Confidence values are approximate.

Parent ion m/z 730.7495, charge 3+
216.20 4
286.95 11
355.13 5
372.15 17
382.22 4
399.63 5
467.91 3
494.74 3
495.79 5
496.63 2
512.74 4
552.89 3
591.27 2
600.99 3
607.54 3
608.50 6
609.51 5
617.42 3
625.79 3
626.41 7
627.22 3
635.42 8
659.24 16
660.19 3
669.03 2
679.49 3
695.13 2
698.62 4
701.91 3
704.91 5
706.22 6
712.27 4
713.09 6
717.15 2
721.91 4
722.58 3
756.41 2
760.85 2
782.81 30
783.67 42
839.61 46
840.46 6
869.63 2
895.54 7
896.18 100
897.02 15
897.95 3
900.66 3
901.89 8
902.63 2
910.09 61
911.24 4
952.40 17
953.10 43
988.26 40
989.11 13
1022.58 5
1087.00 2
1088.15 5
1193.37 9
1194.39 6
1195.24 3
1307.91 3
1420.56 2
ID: TNAILLPHIIRYNAIDPQK (99%)
Elemental formula: C100H164N28O27 | Mass error: -2.5 ppm | Backbone bonds with an ion: 8 of 18 | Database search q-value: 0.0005 | Source protein: Aldehyde-alcohol dehydrogenase (C8U37_1337, A0A2T5I843) | Protein's organism: Trichococcus patagoniensis | Measured neutral mass: 2189.227 Da | Residues whose order the peaks leave open: T1-N2, P7-I10, R11-D16, P17-Q18
Assigned peaks: b2 = 216.20; b3 = 286.95; y3-NH3 = 355.13; y3 = 372.15; b4-H2O = 382.22; y9 2+ = 552.89; b6 = 626.41; b6 M+1 = 627.22; y17 3+ = 659.24; y13 2+ = 782.81; y14 2+ = 839.61; y15 2+ = 896.18; b16 2+ = 910.09; y16 2+ = 952.40; y17 2+ = 988.26; b18 2+ = 1022.58

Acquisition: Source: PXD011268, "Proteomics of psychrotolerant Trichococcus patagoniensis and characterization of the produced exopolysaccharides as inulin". The sample under study is from Trichococcus patagoniensis. The sample: strain: DSM 18806T; material: cells; treatment: growth at 30 °C; extract: French press lysate, in-gel tryptic digest; fraction: gel slice a. Digest: trypsin. MS2 spectra: CID, acquired on LTQ Orbitrap. Fragment masses are of low resolution, good to about 0.5 m/z.